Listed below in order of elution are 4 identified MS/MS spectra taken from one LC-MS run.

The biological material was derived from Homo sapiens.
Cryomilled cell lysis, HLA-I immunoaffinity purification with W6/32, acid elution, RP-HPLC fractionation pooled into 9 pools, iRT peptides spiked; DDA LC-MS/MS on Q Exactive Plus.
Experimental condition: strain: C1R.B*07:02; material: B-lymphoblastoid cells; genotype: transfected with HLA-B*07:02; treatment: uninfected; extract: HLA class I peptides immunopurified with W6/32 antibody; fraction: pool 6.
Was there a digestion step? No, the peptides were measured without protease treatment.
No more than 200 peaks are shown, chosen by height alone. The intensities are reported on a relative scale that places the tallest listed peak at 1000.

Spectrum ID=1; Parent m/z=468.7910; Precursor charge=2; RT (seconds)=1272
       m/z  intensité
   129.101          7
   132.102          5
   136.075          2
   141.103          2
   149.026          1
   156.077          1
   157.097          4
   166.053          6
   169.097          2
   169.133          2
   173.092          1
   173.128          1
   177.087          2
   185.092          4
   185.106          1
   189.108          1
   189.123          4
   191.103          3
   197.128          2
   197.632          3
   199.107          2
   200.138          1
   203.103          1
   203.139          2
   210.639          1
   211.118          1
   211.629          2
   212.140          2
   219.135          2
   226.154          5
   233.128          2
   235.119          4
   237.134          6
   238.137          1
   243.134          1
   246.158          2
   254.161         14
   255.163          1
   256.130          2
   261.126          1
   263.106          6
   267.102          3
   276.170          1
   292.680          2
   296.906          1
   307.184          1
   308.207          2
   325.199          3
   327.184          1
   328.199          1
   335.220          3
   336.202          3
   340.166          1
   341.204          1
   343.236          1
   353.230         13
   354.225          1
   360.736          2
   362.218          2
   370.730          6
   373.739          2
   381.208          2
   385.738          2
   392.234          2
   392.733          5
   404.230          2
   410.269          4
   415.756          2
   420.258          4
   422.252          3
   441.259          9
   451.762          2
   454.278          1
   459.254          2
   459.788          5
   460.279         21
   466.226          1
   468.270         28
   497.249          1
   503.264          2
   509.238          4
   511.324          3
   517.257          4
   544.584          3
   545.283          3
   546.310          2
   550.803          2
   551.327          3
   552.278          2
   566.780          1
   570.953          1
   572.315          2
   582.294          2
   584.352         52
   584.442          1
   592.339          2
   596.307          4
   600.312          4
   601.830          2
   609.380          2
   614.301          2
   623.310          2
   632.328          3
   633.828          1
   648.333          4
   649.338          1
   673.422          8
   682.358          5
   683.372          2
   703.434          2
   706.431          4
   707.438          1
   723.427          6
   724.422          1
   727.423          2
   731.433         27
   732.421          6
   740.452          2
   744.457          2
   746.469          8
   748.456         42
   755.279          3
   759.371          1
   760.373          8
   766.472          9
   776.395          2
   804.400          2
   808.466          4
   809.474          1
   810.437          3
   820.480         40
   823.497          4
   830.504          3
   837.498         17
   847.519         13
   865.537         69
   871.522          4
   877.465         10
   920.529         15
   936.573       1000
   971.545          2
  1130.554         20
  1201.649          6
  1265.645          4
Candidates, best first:
* VPRPAARVA [99%]
Intensity explained: 73%
Order taken from the database: P4-R7
Assigned peaks: precursor at 936.573; y6 at 584.352; b7 at 748.456; y8-NH3 at 820.480; b7-NH3 at 731.433; precursor-NH3²⁺ at 460.279; y8 at 837.498; b8 at 847.519; b3 at 353.230; y7²⁺ at 370.730; y7-NH3 at 723.427; precursor-H2O²⁺ at 459.788; y2 at 189.123; b3-H2O at 335.220; b3-NH3 at 336.202; b8-NH3 at 830.504; b8-NH3²⁺ at 415.756; a2 at 169.133; b2 at 197.128; y6²⁺ at 292.680; y7-NH3²⁺ at 362.218; y7 at 740.452; y3-NH3 at 328.199

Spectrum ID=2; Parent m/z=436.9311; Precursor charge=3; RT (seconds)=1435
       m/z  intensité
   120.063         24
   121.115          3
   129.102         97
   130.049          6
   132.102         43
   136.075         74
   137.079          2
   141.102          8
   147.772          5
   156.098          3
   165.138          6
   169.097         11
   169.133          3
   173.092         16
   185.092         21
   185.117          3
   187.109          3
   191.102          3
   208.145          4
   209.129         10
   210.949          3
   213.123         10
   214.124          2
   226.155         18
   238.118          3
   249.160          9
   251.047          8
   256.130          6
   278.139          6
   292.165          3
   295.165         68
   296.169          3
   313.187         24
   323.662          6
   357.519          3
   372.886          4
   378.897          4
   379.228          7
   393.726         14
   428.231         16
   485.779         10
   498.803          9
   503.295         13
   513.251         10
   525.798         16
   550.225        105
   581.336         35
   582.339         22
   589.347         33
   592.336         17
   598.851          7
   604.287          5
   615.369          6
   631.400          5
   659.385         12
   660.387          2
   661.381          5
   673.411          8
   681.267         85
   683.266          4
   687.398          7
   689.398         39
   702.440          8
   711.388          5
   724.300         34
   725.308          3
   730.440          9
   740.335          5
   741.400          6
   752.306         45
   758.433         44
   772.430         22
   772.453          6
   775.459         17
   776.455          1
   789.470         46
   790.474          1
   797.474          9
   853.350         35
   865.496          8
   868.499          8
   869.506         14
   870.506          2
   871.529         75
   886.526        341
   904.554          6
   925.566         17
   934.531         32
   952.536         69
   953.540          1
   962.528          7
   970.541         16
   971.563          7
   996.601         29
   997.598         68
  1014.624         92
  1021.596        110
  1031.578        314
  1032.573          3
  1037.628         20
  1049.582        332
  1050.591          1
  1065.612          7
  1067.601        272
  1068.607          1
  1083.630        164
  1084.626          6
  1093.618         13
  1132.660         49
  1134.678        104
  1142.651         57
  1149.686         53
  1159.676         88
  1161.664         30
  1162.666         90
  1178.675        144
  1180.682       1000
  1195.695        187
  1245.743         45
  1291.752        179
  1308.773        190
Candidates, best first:
* KPSAKRAFKYI [99%]
Intensity explained: 44%
Order taken from the database: R6-F8
Assigned peaks: y10 at 1180.682; b8 at 886.526; precursor at 1308.773; y9 at 1083.630; b9 at 1014.624; y10-H2O at 1162.666; b10-H2O at 1159.676; imm. Y at 136.075; b9-NH3 at 997.598; y2 at 295.165; y1 at 132.102; b10²⁺ at 589.347; y8 at 996.601; b3 at 313.187; int PS at 185.092; b2 at 226.155; y7 at 925.566; b8-NH3 at 869.506; b2-NH3 at 209.129; y6 at 797.474; y8²⁺ at 498.803; y9-H2O at 1065.612; int PSA at 256.130; y9+i at 1084.626; b2-H2O at 208.145; int PSA-H2O at 238.118; y2+i at 296.169; int KY at 292.165; b8-NH3+i at 870.506; imm. Y+i at 137.079

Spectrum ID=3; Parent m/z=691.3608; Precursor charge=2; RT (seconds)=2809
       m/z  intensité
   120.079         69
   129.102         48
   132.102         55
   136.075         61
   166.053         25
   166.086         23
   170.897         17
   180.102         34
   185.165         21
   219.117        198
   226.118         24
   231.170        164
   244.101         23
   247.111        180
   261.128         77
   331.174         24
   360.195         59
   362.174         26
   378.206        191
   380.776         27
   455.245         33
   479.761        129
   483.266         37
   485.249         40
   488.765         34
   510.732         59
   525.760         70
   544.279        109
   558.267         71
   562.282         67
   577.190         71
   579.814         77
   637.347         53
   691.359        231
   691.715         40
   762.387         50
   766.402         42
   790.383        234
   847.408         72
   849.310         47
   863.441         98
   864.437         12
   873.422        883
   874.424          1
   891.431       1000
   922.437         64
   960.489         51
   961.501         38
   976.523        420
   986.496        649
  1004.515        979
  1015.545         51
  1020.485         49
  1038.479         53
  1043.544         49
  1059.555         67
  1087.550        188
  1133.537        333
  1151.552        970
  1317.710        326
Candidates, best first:
* TPRGAGSYTIM(+15.99)VL [99%]
Intensity explained: 77%
Order taken from the database: T1-A5, G6-Y8
Assigned peaks: b9 at 891.431; b10 at 1004.515; b11 at 1151.552; b9-H2O at 873.422; b10-H2O at 986.496; a10 at 976.523; b11-H2O at 1133.537; b8 at 790.383; precursor²⁺ at 691.359; int M(+15.99)V-CO at 219.117; y3 at 378.206; b11-CH4SO at 1087.550; int M(+15.99)V at 247.111; y2 at 231.170; a9 at 863.441; int IM(+15.99) at 261.128; imm. Y at 136.075; y3-H2O at 360.195; y1 at 132.102; a8 at 762.387; b5 at 483.266; int TIM(+15.99) at 362.174; b9-H2O+i at 874.424

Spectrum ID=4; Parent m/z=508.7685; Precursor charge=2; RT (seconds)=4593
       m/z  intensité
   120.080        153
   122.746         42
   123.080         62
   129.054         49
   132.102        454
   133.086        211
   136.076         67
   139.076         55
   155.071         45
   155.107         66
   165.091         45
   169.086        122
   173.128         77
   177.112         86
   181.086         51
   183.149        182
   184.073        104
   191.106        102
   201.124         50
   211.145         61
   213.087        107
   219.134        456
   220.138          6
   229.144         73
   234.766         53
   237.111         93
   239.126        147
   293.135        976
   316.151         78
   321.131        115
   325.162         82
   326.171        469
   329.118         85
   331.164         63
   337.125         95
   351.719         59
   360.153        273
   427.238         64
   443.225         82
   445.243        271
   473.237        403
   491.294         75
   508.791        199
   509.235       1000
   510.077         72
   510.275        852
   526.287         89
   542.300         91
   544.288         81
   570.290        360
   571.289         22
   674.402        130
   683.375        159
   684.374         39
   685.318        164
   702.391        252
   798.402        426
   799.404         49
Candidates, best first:
* LPDFPLDSL [98%]
Intensity explained: 43%
Order taken from the database: L1-P2
Assigned peaks: b3 at 326.171; y2 at 219.134; y1 at 132.102; b7 at 798.402; b4 at 473.237; b5 at 570.290; int PDF at 360.153; a4 at 445.243; a2 at 183.149; int PDFPLD at 685.318; b6 at 683.375; imm. F at 120.080; int PD at 213.087; a5 at 542.300; y5-H2O at 526.287; y3-H2O at 316.151; b2 at 211.145; y2-H2O at 201.124; b7+i at 799.404; b6+i at 684.374; b5+i at 571.289; y2+i at 220.138